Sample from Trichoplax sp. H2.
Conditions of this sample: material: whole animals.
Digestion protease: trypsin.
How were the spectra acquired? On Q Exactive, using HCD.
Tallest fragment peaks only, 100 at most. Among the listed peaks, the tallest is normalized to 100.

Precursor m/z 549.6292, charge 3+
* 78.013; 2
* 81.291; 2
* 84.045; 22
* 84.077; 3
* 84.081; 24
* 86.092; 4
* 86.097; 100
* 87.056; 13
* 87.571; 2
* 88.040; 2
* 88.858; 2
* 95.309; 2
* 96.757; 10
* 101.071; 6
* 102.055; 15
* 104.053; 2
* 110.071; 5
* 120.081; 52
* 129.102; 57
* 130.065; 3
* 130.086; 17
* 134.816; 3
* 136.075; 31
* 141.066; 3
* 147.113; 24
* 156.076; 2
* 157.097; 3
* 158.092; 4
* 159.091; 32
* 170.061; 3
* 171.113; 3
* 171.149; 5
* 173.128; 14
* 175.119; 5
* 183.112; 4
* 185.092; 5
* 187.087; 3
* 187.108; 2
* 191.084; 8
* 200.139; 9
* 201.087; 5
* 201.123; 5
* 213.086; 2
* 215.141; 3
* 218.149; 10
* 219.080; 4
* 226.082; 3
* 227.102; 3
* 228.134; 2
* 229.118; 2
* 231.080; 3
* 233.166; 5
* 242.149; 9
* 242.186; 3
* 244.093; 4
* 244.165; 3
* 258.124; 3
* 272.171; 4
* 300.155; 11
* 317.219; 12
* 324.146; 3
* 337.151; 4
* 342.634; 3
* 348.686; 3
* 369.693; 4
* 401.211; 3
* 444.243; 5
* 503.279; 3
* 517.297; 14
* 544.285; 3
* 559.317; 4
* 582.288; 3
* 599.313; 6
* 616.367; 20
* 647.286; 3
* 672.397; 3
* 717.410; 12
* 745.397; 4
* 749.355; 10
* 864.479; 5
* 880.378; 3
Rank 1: IKNENPSFTVAEVAK
Certainty: very high, 99%
Modifications: none
Explained intensity: 64%
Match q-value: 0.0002
Protein: FACT complex subunit SSRP1 (TRIADDRAFT_64155, B3S4B9)
Peak assignments: 84.045 (immonium E-H2O), 84.081 (immonium K-NH3), 86.097 (immonium L/I), 87.056 (immonium N), 102.055 (immonium E), 120.081 (immonium F), 129.102 (y1-H2O), 130.086 (y1-NH3), 147.113 (y1), 157.097 (internal PS-CO), 171.113 (internal VA), 185.092 (internal PS), 200.139 (y2-H2O), 201.087 (internal AE), 201.123 (y2-NH3), 218.149 (y2), 226.082 (internal NE-H2O), 229.118 (internal EV), 242.186 (b2), 244.093 (internal NE), 300.155 (b5^2+), 317.219 (y3), 348.686 (b6^2+), 517.297 (y5), 582.288 (b5-NH3), 599.313 (b5), 616.367 (y6), 717.410 (y7), 864.479 (y8)